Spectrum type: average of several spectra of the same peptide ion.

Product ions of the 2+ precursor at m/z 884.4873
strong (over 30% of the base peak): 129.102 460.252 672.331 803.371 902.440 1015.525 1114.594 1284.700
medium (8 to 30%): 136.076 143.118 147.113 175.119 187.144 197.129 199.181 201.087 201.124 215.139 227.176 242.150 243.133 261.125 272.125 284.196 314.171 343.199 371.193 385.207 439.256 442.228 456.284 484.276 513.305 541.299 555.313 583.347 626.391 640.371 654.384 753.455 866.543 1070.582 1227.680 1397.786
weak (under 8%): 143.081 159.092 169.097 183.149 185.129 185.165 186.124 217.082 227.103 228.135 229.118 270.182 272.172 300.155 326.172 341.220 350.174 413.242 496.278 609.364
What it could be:
1) VAAELGIVLVMPDTSPR [0.99]
Modified residues: none
Matched intensity: 75%
Protein's organism: Escherichia coli
Ion assignments:
| m/z | ion |
|---|---|
| 1114.594 | y10 |
| 1015.525 | y9 |
| 1284.700 | y12 |
| 902.440 | y8 |
| 803.371 | y7 |
| 672.331 | y6 |
| 460.252 | y4 |
| 541.299 | b6 |
| 654.384 | b7 |
| 371.193 | b4 |
| 242.150 | b3 |
| 1227.680 | y11 |
| 175.119 | y1 |
| 272.125 | AAE internal |
| 753.455 | b8 |
| 1397.786 | y13 |
| 385.207 | AAEL internal |
| 201.087 | AE internal |
| 215.139 | EL-CO internal |
| 143.118 | a2 |
| 484.276 | b5 |
| 314.171 | AEL internal |
| 243.133 | EL internal |
| 284.196 | LGI internal |
| 513.305 | a6 |
| 456.284 | a5 |
| 866.543 | b9 |
| 626.391 | a7 |
| 343.199 | a4 |
| 272.172 | y2 |
| 300.155 | ELG internal |
| 143.081 | AA internal |
| 270.182 | GIV internal |
| 217.082 | DT internal |
| 413.242 | ELGI internal |

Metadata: Source organism: Escherichia coli. Ions fragmented via HCD.